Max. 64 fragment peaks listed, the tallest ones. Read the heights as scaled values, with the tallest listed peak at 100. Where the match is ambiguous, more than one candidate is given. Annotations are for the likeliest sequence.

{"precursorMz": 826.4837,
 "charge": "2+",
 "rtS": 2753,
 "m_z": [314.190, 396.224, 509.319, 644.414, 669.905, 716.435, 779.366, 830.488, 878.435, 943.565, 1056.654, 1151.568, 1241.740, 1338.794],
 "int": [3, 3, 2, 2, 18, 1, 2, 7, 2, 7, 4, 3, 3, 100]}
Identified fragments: 396.22 = int(PGQL), 644.41 = y5, 669.91 = y11^2, 830.49 = y6, 943.57 = y7, 1056.65 = y8, 1241.74 = y10, 1338.79 = y11
Possible sequences:
1) [Acetyl]-ATVPGQLIWEIVKR | 90%
Modified residues: acetylation on the N-terminus | Elemental formula: C77H126N20O20 | Precursor mass error: +4.3 ppm | Share of listed intensity explained: 91% | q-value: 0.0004 | Precursor neutral mass: 1650.953 Da | Order not fixed by the main ion series: A1-V3, G5-Q6, E10-R14

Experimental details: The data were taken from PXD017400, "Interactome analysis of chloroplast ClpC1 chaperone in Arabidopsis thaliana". The sample was sourced from Arabidopsis thaliana. Conditions of this sample: material: rosette leaf, StrepTactin affinity eluate. For digestion, trypsin was used. The instrument used was Q Exactive.